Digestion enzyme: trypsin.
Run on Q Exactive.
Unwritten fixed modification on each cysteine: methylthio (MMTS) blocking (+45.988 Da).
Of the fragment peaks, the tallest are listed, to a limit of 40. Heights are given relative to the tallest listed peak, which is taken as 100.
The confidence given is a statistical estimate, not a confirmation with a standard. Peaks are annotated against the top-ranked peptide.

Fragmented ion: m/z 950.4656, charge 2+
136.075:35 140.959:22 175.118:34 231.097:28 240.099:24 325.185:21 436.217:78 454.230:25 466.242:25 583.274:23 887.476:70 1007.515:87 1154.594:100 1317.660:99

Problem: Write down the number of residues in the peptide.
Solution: 15 residues long.

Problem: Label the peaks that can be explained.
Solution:
136.075	imm(Y)
175.118	y1+
231.097	int(TE)
240.099	b2+
325.185	a3+
436.217	b4-H2O+
454.230	b4+
466.242	y3+
583.274	b5+
1154.594	y9+
1317.660	y10+

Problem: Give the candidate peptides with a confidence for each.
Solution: (pyro)-QQITEYFNTNIVQYR, confident, 99%

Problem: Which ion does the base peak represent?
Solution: The ion y9+ accounts for m/z 1154.594: the last 9 residues (FNTNIVQYR), charge 1+.

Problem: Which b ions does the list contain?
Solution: b2, b4 and b5.

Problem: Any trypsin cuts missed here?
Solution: None.